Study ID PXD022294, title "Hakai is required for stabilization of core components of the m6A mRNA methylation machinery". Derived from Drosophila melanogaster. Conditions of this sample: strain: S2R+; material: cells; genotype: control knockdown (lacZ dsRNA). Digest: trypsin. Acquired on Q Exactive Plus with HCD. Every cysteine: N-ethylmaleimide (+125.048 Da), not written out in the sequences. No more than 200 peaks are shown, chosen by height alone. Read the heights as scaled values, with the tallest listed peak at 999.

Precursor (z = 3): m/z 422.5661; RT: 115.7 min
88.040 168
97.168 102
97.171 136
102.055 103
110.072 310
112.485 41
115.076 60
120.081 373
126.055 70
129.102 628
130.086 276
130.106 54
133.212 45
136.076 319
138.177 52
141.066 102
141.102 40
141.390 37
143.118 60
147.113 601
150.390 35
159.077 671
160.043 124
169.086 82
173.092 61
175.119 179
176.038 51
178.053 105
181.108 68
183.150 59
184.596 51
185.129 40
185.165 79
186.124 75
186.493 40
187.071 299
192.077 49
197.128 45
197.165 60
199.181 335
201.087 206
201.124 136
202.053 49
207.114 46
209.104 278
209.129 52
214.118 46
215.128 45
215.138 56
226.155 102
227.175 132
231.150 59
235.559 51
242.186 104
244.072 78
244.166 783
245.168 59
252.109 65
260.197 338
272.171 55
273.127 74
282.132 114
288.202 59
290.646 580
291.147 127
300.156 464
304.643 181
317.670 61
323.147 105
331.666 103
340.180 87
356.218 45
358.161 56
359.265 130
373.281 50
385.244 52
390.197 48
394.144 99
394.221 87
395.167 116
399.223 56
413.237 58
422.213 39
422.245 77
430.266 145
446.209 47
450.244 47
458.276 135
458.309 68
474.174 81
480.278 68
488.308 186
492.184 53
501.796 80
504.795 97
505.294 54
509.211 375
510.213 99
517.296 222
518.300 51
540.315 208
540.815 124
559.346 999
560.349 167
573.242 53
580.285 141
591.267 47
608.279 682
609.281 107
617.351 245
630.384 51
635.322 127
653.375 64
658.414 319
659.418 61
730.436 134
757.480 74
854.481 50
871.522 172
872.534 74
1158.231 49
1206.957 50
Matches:
- DAAHNVVAEVIK	99%
Chemical formula: C55H92N16O18 | Precursor mass error: -0.9 ppm | Explained intensity: 50% | Bond coverage: 10 of 11 | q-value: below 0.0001 | Protein's organism: Drosophila melanogaster | Precursor neutral mass: 1264.676 Da
Assignments: {"559.346": "y5", "608.279": "b6", "159.077": "a2", "129.102": "y1-H2O", "147.113": "y1", "300.156": "int VAE", "509.211": "b5", "260.197": "y2", "658.414": "y6", "110.072": "imm. H", "187.071": "b2", "130.086": "y1-NH3", "540.315": "y10++", "488.308": "y4", "304.643": "b6++", "871.522": "y8", "88.040": "a1", "560.349": "y5 M+1", "580.285": "a6", "359.265": "y3", "540.815": "y10++ M+1", "395.167": "b4", "609.281": "b6 M+1", "323.147": "int AHN", "242.186": "y2-H2O", "102.055": "imm. E", "510.213": "b5 M+1", "504.795": "y9++", "757.480": "y7", "659.418": "y6 M+1", "413.237": "int AEVI", "399.223": "int VVAE", "505.294": "y9++ M+1", "130.106": "y1-H2O M+1", "492.184": "b5-NH3", "450.244": "int HNVV", "422.213": "int AHNV"}